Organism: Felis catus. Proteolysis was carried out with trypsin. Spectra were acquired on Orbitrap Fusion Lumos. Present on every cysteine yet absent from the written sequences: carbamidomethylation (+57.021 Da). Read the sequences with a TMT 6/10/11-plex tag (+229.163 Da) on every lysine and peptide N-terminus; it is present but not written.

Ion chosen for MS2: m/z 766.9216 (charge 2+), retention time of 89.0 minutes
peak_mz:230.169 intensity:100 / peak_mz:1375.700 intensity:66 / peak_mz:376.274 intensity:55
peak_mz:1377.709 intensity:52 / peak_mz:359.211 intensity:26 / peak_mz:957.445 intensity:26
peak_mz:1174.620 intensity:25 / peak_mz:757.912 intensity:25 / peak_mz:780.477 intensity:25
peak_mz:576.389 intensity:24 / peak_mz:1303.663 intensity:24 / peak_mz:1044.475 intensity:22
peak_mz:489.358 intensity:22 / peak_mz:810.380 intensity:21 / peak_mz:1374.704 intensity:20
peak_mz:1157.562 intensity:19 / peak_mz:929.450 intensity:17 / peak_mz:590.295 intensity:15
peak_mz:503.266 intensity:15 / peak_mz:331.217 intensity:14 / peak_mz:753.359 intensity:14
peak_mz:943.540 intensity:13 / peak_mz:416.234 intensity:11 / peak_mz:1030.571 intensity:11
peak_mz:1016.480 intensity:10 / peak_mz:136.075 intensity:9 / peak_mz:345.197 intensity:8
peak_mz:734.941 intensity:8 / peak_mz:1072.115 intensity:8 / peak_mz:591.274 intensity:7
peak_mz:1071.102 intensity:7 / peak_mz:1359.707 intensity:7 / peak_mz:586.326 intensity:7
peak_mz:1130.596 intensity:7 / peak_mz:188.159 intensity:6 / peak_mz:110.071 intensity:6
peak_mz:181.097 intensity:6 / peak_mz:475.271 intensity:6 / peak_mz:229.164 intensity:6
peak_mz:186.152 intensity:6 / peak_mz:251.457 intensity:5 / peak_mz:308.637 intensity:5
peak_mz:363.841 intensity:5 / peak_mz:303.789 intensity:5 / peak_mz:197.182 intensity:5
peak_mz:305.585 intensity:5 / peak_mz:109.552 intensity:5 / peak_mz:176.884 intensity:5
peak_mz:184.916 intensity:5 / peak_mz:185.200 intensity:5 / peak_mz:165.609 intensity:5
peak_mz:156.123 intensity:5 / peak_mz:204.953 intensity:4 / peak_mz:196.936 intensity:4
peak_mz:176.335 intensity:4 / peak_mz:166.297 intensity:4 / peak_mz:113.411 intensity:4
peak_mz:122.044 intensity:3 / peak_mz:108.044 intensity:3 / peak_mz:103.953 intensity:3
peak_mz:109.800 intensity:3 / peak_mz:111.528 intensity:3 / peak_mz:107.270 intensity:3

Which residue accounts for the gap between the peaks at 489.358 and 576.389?
Observed difference: 87.031. Matching residue: serine (S). Residue mass: 87.032.

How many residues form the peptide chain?
The peptide has 10 residues.

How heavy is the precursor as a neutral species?
The m/z less the proton mass (1.00728), all multiplied by 2, is 1531.829 Da.

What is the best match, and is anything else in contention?
EGSSYGFSLK 0.99

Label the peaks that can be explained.
376.274 y1
489.358 y2
576.389 y3
780.477 y5
943.540 y6
1030.571 y7
1174.620 y9
359.211 b1
416.234 b2
503.266 b3
590.295 b4
753.359 b5
810.380 b6
957.445 b7
1044.475 b8
1157.562 b9
331.217 a1
475.271 a3
929.450 a7
1016.480 a8
757.912 p-H2O^2
136.075 imm. Y
230.169 whole tag

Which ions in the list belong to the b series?
b1, b2, b3, b4, b5, b6, b7, b8 and b9.

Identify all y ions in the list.
y1, y2, y3, y5, y6, y7 and y9.

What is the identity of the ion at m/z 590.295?
m/z 590.295 is b4: the first 4 residues (EGSS), charge 1+.

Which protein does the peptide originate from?
PDZ domain-containing protein (PDZK1, A0ABI7ZKX1), residues 216 to 225.